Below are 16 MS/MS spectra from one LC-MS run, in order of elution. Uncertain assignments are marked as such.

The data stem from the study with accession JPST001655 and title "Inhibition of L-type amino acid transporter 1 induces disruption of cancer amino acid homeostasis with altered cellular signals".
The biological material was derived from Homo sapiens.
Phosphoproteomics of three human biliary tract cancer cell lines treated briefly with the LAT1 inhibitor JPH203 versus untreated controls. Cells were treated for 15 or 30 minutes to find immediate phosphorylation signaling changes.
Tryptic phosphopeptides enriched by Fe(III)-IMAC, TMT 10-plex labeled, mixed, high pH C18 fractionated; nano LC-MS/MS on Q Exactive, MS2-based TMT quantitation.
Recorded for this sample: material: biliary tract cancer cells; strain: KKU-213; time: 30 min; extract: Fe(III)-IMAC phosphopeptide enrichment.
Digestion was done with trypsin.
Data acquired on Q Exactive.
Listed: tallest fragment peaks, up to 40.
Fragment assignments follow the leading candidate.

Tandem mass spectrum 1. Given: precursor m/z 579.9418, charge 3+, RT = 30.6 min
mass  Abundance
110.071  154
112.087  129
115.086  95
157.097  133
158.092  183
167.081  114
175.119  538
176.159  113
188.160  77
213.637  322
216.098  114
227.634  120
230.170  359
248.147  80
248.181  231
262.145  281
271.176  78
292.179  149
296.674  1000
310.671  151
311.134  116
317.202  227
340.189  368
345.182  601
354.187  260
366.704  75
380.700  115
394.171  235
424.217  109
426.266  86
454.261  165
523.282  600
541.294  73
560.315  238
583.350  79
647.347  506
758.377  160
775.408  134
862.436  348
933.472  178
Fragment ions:
* 175.119 = y(1)
* 560.315 = y(5)
* 647.347 = y(6)
* 775.408 = y(7)
* 862.436 = y(8)
* 933.472 = y(9)
* 317.202 = b(1)
* 454.261 = b(2)
* 227.634 = b(2)(2+)
* 311.134 = b(3)(2+)
* 158.092 = y(1)-NH3
* 271.176 = y(2)-NH3
* 758.377 = y(7)-NH3
* 523.282 = b(3)-H3PO4
* 262.145 = b(3)-H3PO4(2+)
* 310.671 = b(4)-H3PO4(2+)
* 354.187 = b(5)-H3PO4(2+)
* 394.171 = b(5)-H2O(2+)
* 426.266 = a(2)
* 216.098 = int SQ
* 110.071 = imm(H)
* 112.087 = imm(R-NH3)
* 230.170 = whole tag
Candidates: {"(+229.16)-SHS(+79.97)PSASQSGSQLR": "very high, 98%"}

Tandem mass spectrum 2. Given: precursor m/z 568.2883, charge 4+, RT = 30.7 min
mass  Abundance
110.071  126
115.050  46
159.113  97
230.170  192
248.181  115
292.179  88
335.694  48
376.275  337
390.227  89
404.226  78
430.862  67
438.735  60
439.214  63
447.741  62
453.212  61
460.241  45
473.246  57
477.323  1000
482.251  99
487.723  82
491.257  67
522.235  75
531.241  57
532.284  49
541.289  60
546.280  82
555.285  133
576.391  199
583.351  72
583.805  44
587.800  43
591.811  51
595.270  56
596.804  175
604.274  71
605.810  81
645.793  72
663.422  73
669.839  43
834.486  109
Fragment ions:
* 376.275 = y(1)
* 477.323 = y(2)
* 576.391 = y(3)
* 663.422 = y(4)
* 834.486 = y(7)
* 453.212 = b(6)(2+)
* 604.274 = b(9)(2+)
* 583.351 = b(4)-H3PO4
* 292.179 = b(4)-H3PO4(2+)
* 335.694 = b(5)-H3PO4(2+)
* 404.226 = b(6)-H3PO4(2+)
* 447.741 = b(7)-H3PO4(2+)
* 487.723 = b(7)-H2O(2+)
* 491.257 = b(8)-H3PO4(2+)
* 531.241 = b(8)-H2O(2+)
* 555.285 = b(9)-H3PO4(2+)
* 595.270 = b(9)-H2O(2+)
* 605.810 = b(10)-H3PO4(2+)
* 645.793 = b(10)-H2O(2+)
* 669.839 = b(11)-H3PO4(2+)
* 115.050 = int GG
* 110.071 = imm(H)
* 230.170 = whole tag
Candidates: {"(+229.16)-GRAS(+79.97)SHSSQTQGGGSVTK(+229.16)": "high, 95%", "(+229.16)-GRASS(+79.97)HSSQTQGGGSVTK(+229.16)": "very low, 5%"}
The site of the modification is ambiguous.

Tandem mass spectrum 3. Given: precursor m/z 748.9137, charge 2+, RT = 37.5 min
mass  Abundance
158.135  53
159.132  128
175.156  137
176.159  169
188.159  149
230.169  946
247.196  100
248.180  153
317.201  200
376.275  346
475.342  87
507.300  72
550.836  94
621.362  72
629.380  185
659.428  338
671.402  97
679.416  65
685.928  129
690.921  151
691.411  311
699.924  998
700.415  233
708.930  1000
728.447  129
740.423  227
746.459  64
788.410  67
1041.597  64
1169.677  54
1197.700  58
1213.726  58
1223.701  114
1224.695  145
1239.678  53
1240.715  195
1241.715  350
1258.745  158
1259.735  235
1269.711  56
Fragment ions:
* 376.275 = y(1)
* 475.342 = y(2)
* 659.428 = y(4)
* 317.201 = b(1)
* 671.402 = b(4)
* 728.447 = y(5)-H3PO4
* 740.423 = b(5)-H3PO4
* 699.924 = precursor-H3PO4(2+)
* 230.169 = whole tag
Candidates: {"(+229.16)-SPTRS(+79.97)PSVK(+229.16)": "high, 90%"}

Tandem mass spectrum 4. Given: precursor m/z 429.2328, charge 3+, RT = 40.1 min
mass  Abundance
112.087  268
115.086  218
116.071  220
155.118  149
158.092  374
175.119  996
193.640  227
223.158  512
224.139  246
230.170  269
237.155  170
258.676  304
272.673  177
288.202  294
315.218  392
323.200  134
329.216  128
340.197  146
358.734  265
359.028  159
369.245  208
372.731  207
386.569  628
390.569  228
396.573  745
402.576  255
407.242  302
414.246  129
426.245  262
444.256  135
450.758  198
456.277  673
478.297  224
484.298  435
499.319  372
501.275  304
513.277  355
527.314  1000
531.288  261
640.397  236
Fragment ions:
* 175.119 = y(1)
* 288.202 = y(2)
* 193.640 = b(1)(2+)
* 237.155 = b(2)(2+)
* 272.673 = b(3)(2+)
* 329.216 = b(4)(2+)
* 372.731 = b(5)(2+)
* 158.092 = y(1)-NH3
* 444.256 = y(4)-H3PO4
* 531.288 = y(5)-H3PO4
* 456.277 = b(2)-NH3
* 527.314 = b(3)-NH3
* 640.397 = b(4)-NH3
* 407.242 = b(6)-H3PO4(2+)
* 450.758 = b(7)-H3PO4(2+)
* 396.573 = precursor-H3PO4(3+)
* 112.087 = imm(R-NH3)
* 230.170 = whole tag
Candidates: {"(+229.16)-RSALSS(+79.97)SLR": "moderate, 70%", "(+229.16)-RSALSSS(+79.97)LR": "very low, 25%"}
The site of the modification is ambiguous.

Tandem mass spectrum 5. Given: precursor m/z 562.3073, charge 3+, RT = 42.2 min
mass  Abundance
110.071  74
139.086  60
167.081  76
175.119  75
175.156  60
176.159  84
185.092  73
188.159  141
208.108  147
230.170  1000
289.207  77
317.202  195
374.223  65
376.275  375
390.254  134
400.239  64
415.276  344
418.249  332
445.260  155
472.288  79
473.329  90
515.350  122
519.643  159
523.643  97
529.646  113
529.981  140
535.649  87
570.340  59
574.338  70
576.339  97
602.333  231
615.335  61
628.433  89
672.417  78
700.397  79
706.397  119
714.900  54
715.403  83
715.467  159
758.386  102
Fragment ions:
* 376.275 = y(1)
* 415.276 = y(5)(2+)
* 317.202 = b(1)
* 418.249 = b(2)
* 602.333 = b(4)
* 515.350 = y(2)-NH3
* 628.433 = y(3)-NH3
* 715.467 = y(4)-NH3
* 400.239 = b(2)-H2O
* 758.386 = b(6)-H3PO4
* 289.207 = a(1)
* 390.254 = a(2)
* 574.338 = a(4)
* 529.646 = precursor-H3PO4(3+)
* 167.081 = int PS-H2O
* 185.092 = int PS
* 230.170 = whole tag
* 529.981 = precursor-H3PO4(3+) M+1
Candidates: {"(+229.16)-STPSSS(+79.97)PSLRK(+229.16)": "moderate, 80%", "(+229.16)-STPSS(+79.97)SPSLRK(+229.16)": "very low, 15%"}
The site of the modification is ambiguous.

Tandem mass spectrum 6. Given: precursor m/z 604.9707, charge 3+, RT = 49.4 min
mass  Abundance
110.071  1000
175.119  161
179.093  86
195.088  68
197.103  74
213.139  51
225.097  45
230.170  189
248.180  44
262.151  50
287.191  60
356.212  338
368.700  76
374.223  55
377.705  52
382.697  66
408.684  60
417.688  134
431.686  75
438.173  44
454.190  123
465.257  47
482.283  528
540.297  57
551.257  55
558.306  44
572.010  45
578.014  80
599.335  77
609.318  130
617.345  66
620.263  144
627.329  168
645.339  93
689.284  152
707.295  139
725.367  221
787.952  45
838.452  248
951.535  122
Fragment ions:
* 175.119 = y(1)
* 482.283 = y(4)
* 725.367 = y(7)
* 838.452 = y(8)
* 951.535 = y(9)
* 287.191 = b(1)
* 454.190 = b(2)
* 431.686 = b(6)(2+)
* 465.257 = y(4)-NH3
* 356.212 = b(2)-H3PO4
* 540.297 = b(4)-H3PO4
* 620.263 = b(4)-H2O
* 627.329 = b(5)-H3PO4
* 707.295 = b(5)-H2O
* 382.697 = b(6)-H3PO4(2+)
* 195.088 = int HG
* 197.103 = int SH-CO
* 225.097 = int SH
* 110.071 = imm(H)
* 230.170 = whole tag
Candidates: {"(+229.16)-GS(+79.97)PSSHLLGADHGLR": "high, 90%", "(+229.16)-GSPSS(+79.97)HLLGADHGLR": "very low, 5%"}
The site of the modification is ambiguous.

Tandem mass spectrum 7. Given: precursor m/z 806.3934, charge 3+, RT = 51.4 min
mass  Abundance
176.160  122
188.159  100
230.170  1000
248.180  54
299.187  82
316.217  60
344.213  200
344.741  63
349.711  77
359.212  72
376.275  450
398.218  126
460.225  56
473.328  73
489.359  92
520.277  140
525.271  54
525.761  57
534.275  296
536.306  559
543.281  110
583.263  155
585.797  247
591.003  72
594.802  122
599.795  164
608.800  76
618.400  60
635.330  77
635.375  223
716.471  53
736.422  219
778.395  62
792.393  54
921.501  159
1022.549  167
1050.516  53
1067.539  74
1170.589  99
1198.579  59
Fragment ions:
* 376.275 = y(1)
* 536.306 = y(2)
* 635.375 = y(3)
* 736.422 = y(4)
* 921.501 = y(6)
* 1022.549 = y(7)
* 344.213 = b(1)
* 299.187 = b(3)(2+)
* 583.263 = b(8)(2+)
* 398.218 = b(5)-H3PO4(2+)
* 1067.539 = b(8)-H3PO4
* 534.275 = b(8)-H3PO4(2+)
* 1198.579 = b(9)-H3PO4
* 599.795 = b(9)-H3PO4(2+)
* 792.393 = b(13)-H3PO4(2+)
* 316.217 = a(1)
* 230.170 = whole tag
Candidates: {"(+229.16)-NPRES(+79.97)TGNMVTGQTVC(+57.02)K(+229.16)": "high, 95%"}

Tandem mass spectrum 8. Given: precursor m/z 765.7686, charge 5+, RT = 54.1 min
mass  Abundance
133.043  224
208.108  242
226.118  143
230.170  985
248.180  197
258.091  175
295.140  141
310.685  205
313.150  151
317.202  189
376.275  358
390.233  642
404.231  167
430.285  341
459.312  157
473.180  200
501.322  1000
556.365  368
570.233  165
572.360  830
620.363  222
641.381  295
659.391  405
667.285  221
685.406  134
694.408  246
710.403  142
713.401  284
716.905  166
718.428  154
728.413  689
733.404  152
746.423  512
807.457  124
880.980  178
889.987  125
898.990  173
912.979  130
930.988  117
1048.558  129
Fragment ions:
* 376.275 = y(1)
* 620.363 = y(3)
* 310.685 = y(3)(2+)
* 930.988 = y(12)(2+)
* 317.202 = b(1)
* 430.285 = b(2)
* 501.322 = b(3)
* 572.360 = b(4)
* 659.391 = b(5)
* 746.423 = b(6)
* 459.312 = y(2)-CH4SO
* 556.365 = y(3)-CH4SO
* 898.990 = y(12)-CH4SO(2+)
* 641.381 = b(5)-H2O
* 728.413 = b(6)-H2O
* 718.428 = a(6)
* 226.118 = int QP
* 258.091 = int PC(+57.02)
* 295.140 = int SQP-H2O
* 313.150 = int SQP
* 473.180 = int PC(+57.02)SQ
* 570.233 = int PPC(+57.02)SQ
* 667.285 = int PPPC(+57.02)SQ
* 713.401 = int PEEK(+229.16)
* 133.043 = imm(C(cam))
* 230.170 = whole tag
Candidates: {"(+229.16)-SLAASSPPPC(+57.02)SQPS(+79.97)QC(+57.02)PEEK(+229.16)PQESSPM(+15.99)K(+229.16)": "very low, 30%", "(+229.16)-SLAASSPPPC(+57.02)S(+79.97)QPSQC(+57.02)PEEK(+229.16)PQESSPM(+15.99)K(+229.16)": "very low, 30%", "(+229.16)-SLAASSPPPC(+57.02)SQPSQC(+57.02)PEEK(+229.16)PQESS(+79.97)PM(+15.99)K(+229.16)": "very low, 20%", "(+229.16)-SLAASSPPPC(+57.02)SQPSQC(+57.02)PEEK(+229.16)PQES(+79.97)SPM(+15.99)K(+229.16)": "very low, 5%", "something unlisted": "very low, 15%"}
The site of the modification is ambiguous.

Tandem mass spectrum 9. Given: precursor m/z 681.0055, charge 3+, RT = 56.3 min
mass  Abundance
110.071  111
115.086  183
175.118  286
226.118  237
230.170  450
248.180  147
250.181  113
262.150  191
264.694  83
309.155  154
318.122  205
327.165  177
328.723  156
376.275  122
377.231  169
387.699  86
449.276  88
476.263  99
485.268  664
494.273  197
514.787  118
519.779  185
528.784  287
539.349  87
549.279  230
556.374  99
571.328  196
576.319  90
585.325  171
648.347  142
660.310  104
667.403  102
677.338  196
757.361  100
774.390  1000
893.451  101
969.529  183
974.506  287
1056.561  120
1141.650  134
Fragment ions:
* 175.118 = y(1)
* 549.279 = y(4)
* 677.338 = y(5)
* 774.390 = y(6)
* 387.699 = y(6)(2+)
* 974.506 = y(8)
* 250.181 = b(2)(2+)
* 556.374 = b(3)
* 318.122 = y(2)-NH3
* 660.310 = y(5)-NH3
* 757.361 = y(6)-NH3
* 539.349 = b(3)-NH3
* 667.403 = b(4)-NH3
* 377.231 = b(5)-H3PO4(2+)
* 969.529 = b(7)-H3PO4
* 485.268 = b(7)-H3PO4(2+)
* 1056.561 = b(8)-H3PO4
* 528.784 = b(8)-H3PO4(2+)
* 585.325 = b(9)-H3PO4(2+)
* 648.347 = precursor-H3PO4(3+)
* 226.118 = int PQ
* 309.155 = int PQT-H2O
* 327.165 = int PQT
* 230.170 = whole tag
Candidates: {"(+229.16)-LRGQS(+79.97)TDSLPQTIC(+57.02)R": "high, 95%", "(+229.16)-LRGQST(+79.97)DSLPQTIC(+57.02)R": "very low, 5%"}
The site of the modification is ambiguous.

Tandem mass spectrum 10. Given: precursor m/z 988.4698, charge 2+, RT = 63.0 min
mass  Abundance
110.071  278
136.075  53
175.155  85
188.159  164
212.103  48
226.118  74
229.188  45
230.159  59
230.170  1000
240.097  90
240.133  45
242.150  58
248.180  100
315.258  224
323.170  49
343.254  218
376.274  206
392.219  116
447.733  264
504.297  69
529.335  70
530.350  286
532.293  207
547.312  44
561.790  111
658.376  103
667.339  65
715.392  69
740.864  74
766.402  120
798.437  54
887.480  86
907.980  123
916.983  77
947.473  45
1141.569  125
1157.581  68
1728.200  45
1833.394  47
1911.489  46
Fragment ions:
* 376.274 = y(1)
* 530.350 = y(3)
* 343.254 = b(1)
* 529.335 = b(2)
* 658.376 = b(3)
* 715.392 = b(4)
* 887.480 = y(8)-H3PO4
* 798.437 = b(5)-CH4SO
* 315.258 = a(1)
* 230.170 = whole tag
Candidates: {"(+229.16)-IWEGM(+15.99)ESSGGS(+79.97)PGK(+229.16)": "moderate, 65%", "(+229.16)-IWEGM(+15.99)ES(+79.97)SGGSPGK(+229.16)": "very low, 20%", "(+229.16)-IWEGM(+15.99)ESS(+79.97)GGSPGK(+229.16)": "very low, 15%"}
The site of the modification is ambiguous.

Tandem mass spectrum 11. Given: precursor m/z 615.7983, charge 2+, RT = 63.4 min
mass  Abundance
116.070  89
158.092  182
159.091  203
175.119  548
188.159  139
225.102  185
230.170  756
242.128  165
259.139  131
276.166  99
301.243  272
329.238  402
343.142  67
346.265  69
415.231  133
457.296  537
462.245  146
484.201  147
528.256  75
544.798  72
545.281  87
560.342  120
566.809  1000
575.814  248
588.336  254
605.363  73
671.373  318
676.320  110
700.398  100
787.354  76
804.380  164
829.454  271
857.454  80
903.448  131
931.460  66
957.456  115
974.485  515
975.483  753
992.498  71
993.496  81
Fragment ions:
* 175.119 = y(1)
* 276.166 = y(2)
* 462.245 = y(3)
* 329.238 = b(1)
* 457.296 = b(2)
* 588.336 = b(3)
* 158.092 = y(1)-NH3
* 259.139 = y(2)-NH3
* 545.281 = y(4)-H3PO4
* 676.320 = y(5)-H3PO4
* 804.380 = y(6)-H3PO4
* 671.373 = b(4)-H3PO4
* 857.454 = b(5)-H3PO4
* 301.243 = a(1)
* 560.342 = a(3)
* 566.809 = precursor-H3PO4(2+)
* 159.091 = imm(W)
* 230.170 = whole tag
Candidates: {"(+229.16)-VQMT(+79.97)WTR": "very high, 99%"}

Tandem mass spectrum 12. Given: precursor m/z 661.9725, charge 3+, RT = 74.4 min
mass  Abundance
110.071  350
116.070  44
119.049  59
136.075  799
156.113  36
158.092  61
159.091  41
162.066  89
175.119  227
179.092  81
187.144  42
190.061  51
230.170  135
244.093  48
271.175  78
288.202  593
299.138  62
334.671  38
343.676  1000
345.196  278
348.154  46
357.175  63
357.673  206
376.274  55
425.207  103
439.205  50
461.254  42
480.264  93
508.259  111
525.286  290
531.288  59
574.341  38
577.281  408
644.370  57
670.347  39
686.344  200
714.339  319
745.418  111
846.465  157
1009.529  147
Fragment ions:
* 175.119 = y(1)
* 288.202 = y(2)
* 531.288 = y(4)
* 644.370 = y(5)
* 745.418 = y(6)
* 846.465 = y(7)
* 1009.529 = y(8)
* 345.196 = b(1)
* 508.259 = b(2)
* 158.092 = y(1)-NH3
* 271.175 = y(2)-NH3
* 577.281 = b(3)-H3PO4
* 714.339 = b(4)-H3PO4
* 357.673 = b(4)-H3PO4(2+)
* 439.205 = b(5)-H3PO4(2+)
* 480.264 = a(2)
* 244.093 = int QD
* 357.175 = int IQD
* 110.071 = imm(H)
* 136.075 = imm(Y)
* 230.170 = whole tag
Candidates: {"(+229.16)-DYS(+79.97)HYYTTIQDLR": "very high, 99%"}

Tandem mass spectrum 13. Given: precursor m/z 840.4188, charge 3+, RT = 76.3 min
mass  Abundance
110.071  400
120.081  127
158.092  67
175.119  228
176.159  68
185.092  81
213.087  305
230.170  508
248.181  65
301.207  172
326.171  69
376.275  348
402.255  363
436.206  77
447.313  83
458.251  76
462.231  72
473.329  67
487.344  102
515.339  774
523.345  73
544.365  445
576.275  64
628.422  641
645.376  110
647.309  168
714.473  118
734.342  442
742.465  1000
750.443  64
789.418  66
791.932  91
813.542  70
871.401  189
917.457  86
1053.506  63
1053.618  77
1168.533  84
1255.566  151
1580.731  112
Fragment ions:
* 175.119 = y(1)
* 462.231 = y(4)
* 576.275 = y(5)
* 647.309 = y(6)
* 734.342 = y(7)
* 871.401 = y(8)
* 436.206 = y(8)(2+)
* 301.207 = b(1)
* 402.255 = b(2)
* 515.339 = b(3)
* 628.422 = b(4)
* 742.465 = b(5)
* 1053.618 = b(8)
* 158.092 = y(1)-NH3
* 1053.506 = y(10)-H3PO4
* 1168.533 = y(11)-H3PO4
* 1255.566 = y(12)-H3PO4
* 1580.731 = y(15)-H3PO4
* 487.344 = a(3)
* 714.473 = a(5)
* 185.092 = int PD-CO
* 213.087 = int PD
* 326.171 = int PDL
* 110.071 = imm(H)
* 230.170 = whole tag
Candidates: {"(+229.16)-ATLLNVPDLSDS(+79.97)IHSANASER": "high, 95%"}

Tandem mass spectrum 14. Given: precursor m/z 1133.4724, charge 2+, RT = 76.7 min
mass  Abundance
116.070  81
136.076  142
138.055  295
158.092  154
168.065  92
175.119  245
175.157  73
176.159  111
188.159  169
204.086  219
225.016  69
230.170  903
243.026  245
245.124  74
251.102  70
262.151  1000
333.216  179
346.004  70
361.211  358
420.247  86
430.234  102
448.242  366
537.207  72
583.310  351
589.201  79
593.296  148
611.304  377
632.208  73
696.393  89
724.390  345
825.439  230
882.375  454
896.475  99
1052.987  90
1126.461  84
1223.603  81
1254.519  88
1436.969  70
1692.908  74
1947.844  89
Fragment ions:
* 175.119 = y(1)
* 262.151 = y(2)
* 537.207 = y(4)
* 361.211 = b(1)
* 448.242 = b(2)
* 611.304 = b(3)
* 724.390 = b(4)
* 825.439 = b(5)
* 896.475 = b(6)
* 158.092 = y(1)-NH3
* 245.124 = y(2)-NH3
* 882.375 = y(7)-H3PO4
* 430.234 = b(2)-H2O
* 593.296 = b(3)-H2O
* 333.216 = a(1)
* 420.247 = a(2)
* 583.310 = a(3)
* 696.393 = a(4)
* 251.102 = int SY
* 136.076 = imm(Y)
* 230.170 = whole tag
Candidates: {"(+229.16)-MSYLTAM(+15.99)GADYLS(+79.97)C(+57.02)DSR": "high, 95%"}

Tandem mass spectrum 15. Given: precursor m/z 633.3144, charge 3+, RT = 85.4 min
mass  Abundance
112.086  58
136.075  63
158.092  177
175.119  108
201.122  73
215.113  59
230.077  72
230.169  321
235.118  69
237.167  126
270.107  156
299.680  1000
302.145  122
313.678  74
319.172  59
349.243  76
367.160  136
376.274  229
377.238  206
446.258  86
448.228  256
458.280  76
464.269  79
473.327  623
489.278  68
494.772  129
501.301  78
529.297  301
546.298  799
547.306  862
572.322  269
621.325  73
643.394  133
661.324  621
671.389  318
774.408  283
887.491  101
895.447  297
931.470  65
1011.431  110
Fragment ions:
* 175.119 = y(1)
* 319.172 = y(3)
* 489.278 = y(5)
* 546.298 = y(6)
* 661.324 = y(7)
* 774.408 = y(8)
* 887.491 = y(9)
* 377.238 = b(1)
* 464.269 = b(2)
* 1011.431 = b(7)
* 158.092 = y(1)-NH3
* 215.113 = y(2)-NH3
* 302.145 = y(3)-NH3
* 446.258 = b(2)-H2O
* 547.306 = b(3)-H3PO4
* 349.243 = a(1)
* 201.122 = int LS
* 230.077 = int DGG
* 270.107 = int PGD
* 367.160 = int PPGD
* 112.086 = imm(R-NH3)
* 230.169 = whole tag
Candidates: {"(+229.16)-FST(+79.97)PPGDLLDGGLSGR": "very high, 98%"}

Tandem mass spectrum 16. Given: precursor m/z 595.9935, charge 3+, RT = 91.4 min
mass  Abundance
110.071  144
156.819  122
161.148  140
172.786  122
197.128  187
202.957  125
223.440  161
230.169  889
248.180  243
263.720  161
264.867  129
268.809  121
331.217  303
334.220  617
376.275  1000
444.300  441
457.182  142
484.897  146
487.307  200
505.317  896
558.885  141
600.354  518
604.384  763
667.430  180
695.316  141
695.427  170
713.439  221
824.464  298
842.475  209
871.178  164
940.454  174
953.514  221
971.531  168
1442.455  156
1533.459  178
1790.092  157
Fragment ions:
* 376.275 = y(1)
* 505.317 = y(2)
* 604.384 = y(3)
* 331.217 = b(1)
* 444.300 = b(2)
* 940.454 = b(6)
* 487.307 = y(2)-H2O
* 600.354 = b(4)-H3PO4
* 713.439 = b(5)-H3PO4
* 842.475 = b(6)-H3PO4
* 230.169 = whole tag
Candidates: {"(+229.16)-TISS(+79.97)LEEIVEK(+229.16)": "moderate, 65%", "(+229.16)-TIS(+79.97)SLEEIVEK(+229.16)": "very low, 35%"}
The site of the modification is ambiguous.